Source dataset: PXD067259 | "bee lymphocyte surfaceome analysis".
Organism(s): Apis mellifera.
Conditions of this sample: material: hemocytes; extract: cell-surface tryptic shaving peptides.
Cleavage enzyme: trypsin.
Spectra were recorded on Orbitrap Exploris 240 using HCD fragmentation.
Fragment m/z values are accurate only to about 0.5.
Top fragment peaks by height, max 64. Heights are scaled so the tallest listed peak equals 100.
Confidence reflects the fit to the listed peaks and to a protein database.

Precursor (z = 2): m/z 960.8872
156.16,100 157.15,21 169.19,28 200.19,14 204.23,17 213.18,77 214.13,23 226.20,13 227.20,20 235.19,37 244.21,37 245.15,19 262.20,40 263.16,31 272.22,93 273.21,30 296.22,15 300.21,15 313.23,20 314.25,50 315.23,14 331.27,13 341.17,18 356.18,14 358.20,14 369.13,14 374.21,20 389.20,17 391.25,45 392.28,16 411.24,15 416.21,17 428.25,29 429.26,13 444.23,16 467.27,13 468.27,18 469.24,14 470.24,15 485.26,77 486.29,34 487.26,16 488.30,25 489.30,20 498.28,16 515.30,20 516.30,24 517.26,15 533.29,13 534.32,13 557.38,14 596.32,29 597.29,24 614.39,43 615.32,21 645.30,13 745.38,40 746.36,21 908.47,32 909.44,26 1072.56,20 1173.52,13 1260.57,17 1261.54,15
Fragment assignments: 156.16 is y1 +H; 213.18 is y2 +G; 314.25 is y3 +T; 428.25 is y4 +N; 485.26 is y5 +G; 614.39 is y6 +E; 745.38 is y7 +M; 908.47 is y8 +Y; 157.15 is b2 +VG; 272.22 is b3 +D; 533.29 is b5 +FN; 296.22 is y3-H2O; 411.24 is y4-NH3; 467.27 is y5-H2O; 468.27 is y5-NH3; 596.32 is y6-H2O; 515.30 is b5-H2O; 516.30 is b5-NH3; 645.30 is b6-NH3; 244.21 is a3; 391.25 is a4; 486.29 is y5 isotope; 615.32 is y6 isotope; 746.36 is y7 isotope
Best hit: VGDFNESTYYMEGNTGH
Conf.: 0.99
Elemental formula: C82H113N21O31S
Calculated monoisotopic mass: 1919.7632 Da
Precursor error: -1.7 ppm
Intensity explained: 54%
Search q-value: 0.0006
Protein match: Beta-ureidopropionase (409250, A0A7M7R3H2)
Organism: Apis mellifera
Precursor neutral mass: 1919.760 Da